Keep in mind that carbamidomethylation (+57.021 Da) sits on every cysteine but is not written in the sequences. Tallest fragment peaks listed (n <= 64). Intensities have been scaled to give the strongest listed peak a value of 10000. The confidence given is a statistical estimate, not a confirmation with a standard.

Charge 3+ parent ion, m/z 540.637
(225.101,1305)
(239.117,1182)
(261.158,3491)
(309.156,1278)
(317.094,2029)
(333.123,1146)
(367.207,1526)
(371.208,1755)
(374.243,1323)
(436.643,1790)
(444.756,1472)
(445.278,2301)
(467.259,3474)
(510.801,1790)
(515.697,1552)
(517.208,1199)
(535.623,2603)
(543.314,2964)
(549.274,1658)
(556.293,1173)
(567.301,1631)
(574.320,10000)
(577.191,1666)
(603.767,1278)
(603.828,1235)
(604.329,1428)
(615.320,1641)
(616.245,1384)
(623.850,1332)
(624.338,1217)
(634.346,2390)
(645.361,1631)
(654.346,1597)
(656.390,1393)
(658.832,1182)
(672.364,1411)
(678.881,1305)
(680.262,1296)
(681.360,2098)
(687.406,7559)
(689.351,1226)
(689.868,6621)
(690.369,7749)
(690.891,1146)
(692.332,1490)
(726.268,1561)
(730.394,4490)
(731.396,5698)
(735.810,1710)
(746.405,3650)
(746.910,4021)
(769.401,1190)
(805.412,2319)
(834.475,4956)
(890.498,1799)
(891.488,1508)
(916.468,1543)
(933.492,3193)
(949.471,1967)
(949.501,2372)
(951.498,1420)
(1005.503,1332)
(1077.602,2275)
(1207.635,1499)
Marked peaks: 261.158 y2 | 374.243 y3 | 445.278 y4 | 574.320 y5 | 687.406 y6 | 834.475 y7 | 949.501 y8 | 1077.602 y9 | 603.828 y10++ | 654.346 y11++ | 689.868 y12++ | 746.405 y13++ | 543.314 b5 | 933.492 b8 | 467.259 b8++ | 623.850 b11++ | 681.360 y12-NH3++ | 769.401 b7-NH3 | 916.468 b8-NH3 | 615.320 b11-NH3++ | 604.329 y10++ M+1 | 690.369 y12++ M+1 | 746.910 y13++ M+1
Peptide candidates:
1) KIATEKDFIEAINK (prob. 99%)
PTMs: none
Monoisotopic mass: 1618.8930 Da
Intensity explained: 53%
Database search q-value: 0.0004
Measured neutral mass: 1618.889 Da

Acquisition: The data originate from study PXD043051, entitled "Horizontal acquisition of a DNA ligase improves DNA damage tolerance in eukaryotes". Sample species: Adineta vaga. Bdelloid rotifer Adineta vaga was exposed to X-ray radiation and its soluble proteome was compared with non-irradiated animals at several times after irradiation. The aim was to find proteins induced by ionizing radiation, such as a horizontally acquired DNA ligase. Sample conditions: material: whole animal soluble protein extract. Protease for the digest: trypsin. Measured on timsTOF Pro.